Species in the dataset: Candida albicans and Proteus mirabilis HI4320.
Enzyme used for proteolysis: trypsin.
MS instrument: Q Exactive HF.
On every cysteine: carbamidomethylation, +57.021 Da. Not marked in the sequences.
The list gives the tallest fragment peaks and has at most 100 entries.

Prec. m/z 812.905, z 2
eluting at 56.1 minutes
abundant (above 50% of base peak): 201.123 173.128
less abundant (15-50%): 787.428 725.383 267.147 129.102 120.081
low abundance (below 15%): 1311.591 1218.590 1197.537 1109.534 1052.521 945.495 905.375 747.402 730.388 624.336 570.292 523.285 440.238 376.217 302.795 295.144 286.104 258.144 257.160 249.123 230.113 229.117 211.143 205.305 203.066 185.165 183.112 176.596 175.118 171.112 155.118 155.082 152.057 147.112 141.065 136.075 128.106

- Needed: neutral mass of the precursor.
  The calculation (m/z − 1.00728) × 2 returns 1623.795 Da.

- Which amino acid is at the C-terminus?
  Lysine, i.e. K.

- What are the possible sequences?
  TVLDSGPTETTFTQK (prob. 99%)

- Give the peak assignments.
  {"120.081": "Imm-F", "129.102": "y1-H2O", "147.112": "y1", "155.082": "int. GP", "173.128": "a2", "183.112": "b2-H2O", "201.123": "b2", "203.066": "int. DS", "229.117": "int. LD", "230.113": "int. TQ", "249.123": "int. TF", "257.160": "y2-H2O", "258.144": "y2-NH3", "376.217": "y3", "523.285": "y4", "624.336": "y5", "725.383": "y6", "1052.521": "y9", "1109.534": "y10", "1311.591": "y12"}

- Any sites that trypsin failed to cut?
  None present.

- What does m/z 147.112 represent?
  m/z 147.112 = y1; the last residue (K), charge 1+.

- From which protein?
  Iron ABC transporter, ATP-binding protein (sitB, B4ETJ8, Proteus mirabilis), residues 221 to 235.

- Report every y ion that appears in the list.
  y1, y3, y4, y5, y6, y9, y10 and y12.